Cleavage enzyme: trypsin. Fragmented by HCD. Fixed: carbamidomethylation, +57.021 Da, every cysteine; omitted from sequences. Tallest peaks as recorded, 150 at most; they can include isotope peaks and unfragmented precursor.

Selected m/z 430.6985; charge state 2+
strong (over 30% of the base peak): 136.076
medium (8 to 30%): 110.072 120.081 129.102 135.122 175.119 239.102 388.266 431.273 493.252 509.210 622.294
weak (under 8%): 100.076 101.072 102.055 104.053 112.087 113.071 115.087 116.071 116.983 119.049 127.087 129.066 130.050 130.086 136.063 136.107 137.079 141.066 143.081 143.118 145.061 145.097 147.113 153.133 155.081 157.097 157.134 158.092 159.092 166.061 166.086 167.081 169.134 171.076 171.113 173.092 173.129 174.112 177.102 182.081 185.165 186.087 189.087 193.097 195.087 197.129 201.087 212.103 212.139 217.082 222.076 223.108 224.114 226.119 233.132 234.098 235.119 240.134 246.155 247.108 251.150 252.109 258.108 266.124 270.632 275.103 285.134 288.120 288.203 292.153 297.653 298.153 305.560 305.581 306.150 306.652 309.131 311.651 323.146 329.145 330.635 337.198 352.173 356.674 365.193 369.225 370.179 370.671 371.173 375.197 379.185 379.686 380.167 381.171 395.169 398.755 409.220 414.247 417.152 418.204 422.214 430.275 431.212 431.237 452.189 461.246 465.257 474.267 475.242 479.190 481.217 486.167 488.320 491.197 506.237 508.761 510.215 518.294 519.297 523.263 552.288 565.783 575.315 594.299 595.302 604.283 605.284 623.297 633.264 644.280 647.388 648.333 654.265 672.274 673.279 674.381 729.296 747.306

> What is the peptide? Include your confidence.
IGGHGAEYG
Estimated confidence: fairly high

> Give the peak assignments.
{"102.06": "immonium E", "110.07": "immonium H", "136.08": "immonium Y", "137.08": "immonium Y M+1", "143.12": "a2+", "171.11": "b2+", "239.10": "y2+", "252.11": "internal GGH", "258.11": "internal GAE", "266.12": "internal HGA", "309.13": "internal GGHG", "311.65": "b7++", "323.15": "internal GHGA", "337.20": "a4+", "365.19": "b4+", "395.17": "internal HGAE", "422.21": "b5+", "465.26": "a6+", "475.24": "b6-H2O+", "493.25": "b6+", "594.30": "a7+", "595.30": "a7+ M+1", "604.28": "b7-H2O+", "605.28": "b7-H2O+ M+1", "622.29": "b7+", "623.30": "b7+ M+1", "633.26": "y6+", "672.27": "y7-H2O+", "673.28": "y7-H2O+ M+1", "729.30": "y8-H2O+", "747.31": "y8+"}

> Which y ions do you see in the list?
y2, y6 and y8.

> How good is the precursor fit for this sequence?
Calc. m/z 430.6985, error 0.0 ppm.

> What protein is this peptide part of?
Hemoglobin subunit alpha (Hba, P01942), residues 18 to 26 (not unique: other genes encoding it, 6).